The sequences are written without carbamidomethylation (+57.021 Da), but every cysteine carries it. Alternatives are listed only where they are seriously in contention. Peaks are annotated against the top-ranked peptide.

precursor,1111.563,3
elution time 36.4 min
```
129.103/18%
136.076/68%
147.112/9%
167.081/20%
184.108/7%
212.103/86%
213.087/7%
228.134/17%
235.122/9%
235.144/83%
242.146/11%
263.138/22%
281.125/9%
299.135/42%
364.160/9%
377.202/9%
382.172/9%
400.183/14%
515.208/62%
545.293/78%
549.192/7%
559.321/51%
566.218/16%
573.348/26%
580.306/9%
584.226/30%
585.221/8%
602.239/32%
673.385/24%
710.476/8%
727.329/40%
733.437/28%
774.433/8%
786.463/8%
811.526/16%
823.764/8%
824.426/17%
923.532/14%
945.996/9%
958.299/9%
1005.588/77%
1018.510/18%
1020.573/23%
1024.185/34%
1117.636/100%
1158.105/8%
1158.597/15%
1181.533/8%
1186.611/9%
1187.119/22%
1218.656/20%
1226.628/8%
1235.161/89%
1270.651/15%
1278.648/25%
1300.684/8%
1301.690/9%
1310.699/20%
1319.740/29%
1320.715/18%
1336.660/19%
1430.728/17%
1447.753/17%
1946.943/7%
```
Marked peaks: y1-18 = 129.103, imm(Y) = 136.076, y1 = 147.112, int PN-28 = 184.108, int PN = 212.103, int VQ = 228.134, a2 = 235.144, b2 = 263.138, int PNS-18 = 281.125, int PNS = 299.135, y3 = 377.202, int PNST = 400.183, int PNSTD = 515.208, y5 = 545.293, y10^2 = 559.321, int PPHLK = 573.348, int PGPSQI = 580.306, int PNSTDS = 602.239, y6 = 673.385, y7 = 786.463, y8 = 923.532, y9 = 1020.573, y30^3 = 1024.185, y10 = 1117.636, y22^2 = 1158.105, y22^2 M+1 = 1158.597, y23^2 = 1186.611, y23^2 M+1 = 1187.119, y24-17^2 = 1226.628, y24^2 = 1235.161, y12 = 1319.740
Proposed sequence: YVPNSTDSPGPSQISNAAVQTTPPHLKPATEK
Match probability: 90%
Lower-ranked matches: none found
Modifications: none
Share of listed intensity explained: 65%
Bonds covered: 13 of 31
Protein match: Histone-lysine N-methyltransferase 2A (KMT2A, Q03164)
Position in protein: 3046-3077
Taxon: Homo sapiens
Neutral mass: 3331.667 Da
Order taken from the database: Y1-V2, P3-S8, P11-Q20, P28-A29, T30-E31

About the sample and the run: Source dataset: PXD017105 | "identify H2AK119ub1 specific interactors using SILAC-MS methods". The biological material was derived from Homo sapiens. Conditions of this sample: strain: HEK293T; material: nuclear extract pull-down; extract: mononucleosome pull-down, in-gel digest; bait: H2AK119ub1 mononucleosome and unmodified H2A mononucleosome mixed. The digesting enzyme was trypsin. Recorded with HCD fragmentation (instrument: Q Exactive).